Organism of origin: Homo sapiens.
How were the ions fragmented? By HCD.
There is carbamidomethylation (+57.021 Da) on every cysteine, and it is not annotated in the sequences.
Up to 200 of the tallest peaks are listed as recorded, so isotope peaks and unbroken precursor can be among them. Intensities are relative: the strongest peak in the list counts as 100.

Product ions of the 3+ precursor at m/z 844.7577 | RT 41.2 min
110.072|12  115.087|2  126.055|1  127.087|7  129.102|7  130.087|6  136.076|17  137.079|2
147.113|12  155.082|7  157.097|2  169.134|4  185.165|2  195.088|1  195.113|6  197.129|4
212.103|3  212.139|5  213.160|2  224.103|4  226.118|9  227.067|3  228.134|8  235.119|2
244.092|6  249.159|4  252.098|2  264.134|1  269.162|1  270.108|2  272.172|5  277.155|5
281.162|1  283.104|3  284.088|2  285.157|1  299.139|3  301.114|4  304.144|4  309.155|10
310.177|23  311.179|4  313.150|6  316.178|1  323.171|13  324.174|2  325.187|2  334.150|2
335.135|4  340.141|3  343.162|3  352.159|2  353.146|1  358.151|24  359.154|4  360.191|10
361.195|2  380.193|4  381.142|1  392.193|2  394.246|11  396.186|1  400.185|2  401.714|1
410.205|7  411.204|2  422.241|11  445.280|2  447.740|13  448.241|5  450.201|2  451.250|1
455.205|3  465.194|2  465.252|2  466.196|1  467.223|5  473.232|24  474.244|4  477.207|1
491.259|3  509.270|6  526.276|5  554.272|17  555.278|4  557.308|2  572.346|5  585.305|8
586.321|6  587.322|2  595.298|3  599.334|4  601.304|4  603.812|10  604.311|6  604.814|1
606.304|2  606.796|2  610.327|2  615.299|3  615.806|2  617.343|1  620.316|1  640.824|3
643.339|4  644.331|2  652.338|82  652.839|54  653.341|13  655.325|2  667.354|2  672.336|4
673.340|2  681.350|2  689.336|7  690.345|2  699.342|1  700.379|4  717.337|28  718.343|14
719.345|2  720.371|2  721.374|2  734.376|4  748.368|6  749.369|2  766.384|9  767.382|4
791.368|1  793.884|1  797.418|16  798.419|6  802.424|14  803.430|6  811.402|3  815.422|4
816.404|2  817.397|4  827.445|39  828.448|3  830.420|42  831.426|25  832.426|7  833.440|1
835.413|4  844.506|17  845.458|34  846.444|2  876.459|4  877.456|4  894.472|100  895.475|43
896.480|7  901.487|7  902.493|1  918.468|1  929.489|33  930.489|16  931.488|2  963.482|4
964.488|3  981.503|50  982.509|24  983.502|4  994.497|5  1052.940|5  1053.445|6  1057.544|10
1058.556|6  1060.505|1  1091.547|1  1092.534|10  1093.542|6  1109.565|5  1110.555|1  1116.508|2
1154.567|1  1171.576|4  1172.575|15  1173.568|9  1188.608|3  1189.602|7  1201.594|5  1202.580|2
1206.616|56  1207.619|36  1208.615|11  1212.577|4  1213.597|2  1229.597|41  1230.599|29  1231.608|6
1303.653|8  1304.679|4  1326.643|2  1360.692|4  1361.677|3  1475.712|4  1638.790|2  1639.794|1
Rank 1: YGHPVYIVQDGPPQSPPNIYYK
Conf.: 99%
Monoisotopic mass: 2531.2485 Da | Mass error: +1.1 ppm | Bond coverage: 17 of 21 | Protein: Ephrin-B3 (EFNB3, Q15768) | Location: 318-339 | Organism: Homo sapiens | Observed mass: 2531.251 Da | Residues the ladder does not order: Y1-H3, P17-N18, I19-Y20
What each peak is: 110.07 (imm. H) | 127.09 (internal GP-CO) | 129.10 (y1-H2O) | 130.09 (y1-NH3) | 136.08 (imm. Y) | 137.08 (imm. Y M+1) | 147.11 (y1) | 155.08 (internal GP) | 169.13 (internal PV-CO) | 185.17 (internal IV-CO) | 195.09 (internal GH) | 195.11 (internal PP) | 197.13 (internal PV) | 212.10 (internal PN) | 213.16 (internal IV) | 226.12 (internal PQ) | 228.13 (internal VQ) | 235.12 (internal HP) | 244.09 (internal QD) | 249.16 (internal YI-CO) | 270.11 (internal DGP) | 277.16 (internal YI) | 301.11 (internal QDG) | 309.16 (internal PPN) | 310.18 (y2) | 311.18 (y2 M+1) | 313.15 (internal PQS) | 323.17 (internal PPQ) | 324.17 (internal PPQ M+1) | 325.19 (internal PNI) | 340.14 (b3-H2O) | 343.16 (internal VQD) | 358.15 (b3) | 359.15 (b3 M+1) | 360.19 (internal PVY) | 361.20 (internal PVY M+1) | 380.19 (internal GPPQ) | 396.19 (internal SPPN) | 400.19 (internal VQDG) | 410.21 (internal PPQS) | 422.24 (internal PPNI) | 447.74 (y7 2+) | 448.24 (y7 2+ M+1) | 455.21 (b4) | 465.25 (b8 2+) | 491.26 (y8 2+) | 526.28 (a5) | 554.27 (b5) | 555.28 (b5 M+1) | 572.35 (internal PVYIV) | 585.31 (internal PPNIY) | 586.32 (y4) | 587.32 (y4 M+1) | 595.30 (y10-NH3 2+) | 603.81 (y10 2+) | 604.31 (internal PPQSPP) | 615.30 (b11 2+) | 615.81 (b11 2+ M+1) | 643.34 (y11-H2O 2+) | 652.34 (y11 2+) | 652.84 (y11 2+ M+1) | 653.34 (y11 2+ M+2) | 672.34 (y12-NH3 2+) | 689.34 (a6) | 690.35 (a6 M+1) | 717.34 (b6) | 718.34 (b6 M+1) | 719.35 (b6 M+2) | 748.37 (internal PPNIYY) | 749.37 (internal PPNIYY M+1) | 793.88 (y14-NH3 2+) | 797.42 (y6) | 798.42 (y6 M+1) | 802.42 (a7) | 803.43 (a7 M+1) | 830.42 (b7) | 831.43 (b7 M+1) | 832.43 (b7 M+2) | 894.47 (y7) | 895.48 (y7 M+1) | 896.48 (y7 M+2) | 929.49 (b8) | 930.49 (b8 M+1) | 931.49 (b8 M+2) | 981.50 (y8) | 982.51 (y8 M+1) | 1057.54 (b9) | 1058.56 (b9 M+1) | 1091.55 (y9-H2O) | 1092.53 (y9-NH3) | 1093.54 (y9-NH3 M+1) | 1109.57 (y9) | 1154.57 (b10-H2O) | 1172.58 (b10) | 1173.57 (b10 M+1) | 1188.61 (y10-H2O) | 1201.59 (a11) | 1206.62 (y10) | 1207.62 (y10 M+1) | 1208.62 (y10 M+2) | 1212.58 (b11-NH3) | 1229.60 (b11) | 1230.60 (b11 M+1) | 1231.61 (b11 M+2) | 1326.64 (b12) | 1360.69 (y12) | 1475.71 (y13) | 1638.79 (b15) | 1639.79 (b15 M+1)